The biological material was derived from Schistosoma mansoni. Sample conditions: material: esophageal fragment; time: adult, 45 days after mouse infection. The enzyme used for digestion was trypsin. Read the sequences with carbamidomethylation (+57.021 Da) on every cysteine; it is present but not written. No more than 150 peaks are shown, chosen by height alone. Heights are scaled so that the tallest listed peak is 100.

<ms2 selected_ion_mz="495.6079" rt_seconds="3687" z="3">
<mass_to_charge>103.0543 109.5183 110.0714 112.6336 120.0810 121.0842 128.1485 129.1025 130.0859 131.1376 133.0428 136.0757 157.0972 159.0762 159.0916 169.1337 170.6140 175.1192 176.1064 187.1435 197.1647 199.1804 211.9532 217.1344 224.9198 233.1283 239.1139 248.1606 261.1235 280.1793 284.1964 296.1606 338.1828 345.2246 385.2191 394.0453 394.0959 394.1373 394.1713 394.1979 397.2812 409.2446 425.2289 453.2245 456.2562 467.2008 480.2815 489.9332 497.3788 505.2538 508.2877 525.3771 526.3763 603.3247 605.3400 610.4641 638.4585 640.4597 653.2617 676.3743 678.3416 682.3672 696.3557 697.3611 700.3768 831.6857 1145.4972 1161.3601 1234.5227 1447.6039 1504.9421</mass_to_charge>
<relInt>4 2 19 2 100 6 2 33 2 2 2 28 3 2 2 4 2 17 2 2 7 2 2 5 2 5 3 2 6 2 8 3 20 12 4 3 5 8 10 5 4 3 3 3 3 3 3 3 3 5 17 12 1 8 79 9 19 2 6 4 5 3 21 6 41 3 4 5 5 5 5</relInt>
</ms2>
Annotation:
  605.3400 y5
  136.0757 Imm-Y
  696.3557 b7
  508.2877 y4
  175.1192 y1
  345.2246 y3
  697.3611 b7 iso1
  678.3416 b7-H2O
  676.3743 y6
  409.2446 PPTL internal
  157.0972 a2
  296.1606 PPT internal
  480.2815 PPTLA internal
  489.9332 precursor-NH3 3+
Matches:
* SPPTLAELAPYVAR, probability 90%
Modifications: none; Formula: C68H109N17O20; Explained intensity: 32%; Bonds covered: 6 of 13; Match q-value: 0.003; Neutral mass: 1483.802 Da; Residues whose order the peaks leave open: S1-E7, V12-A13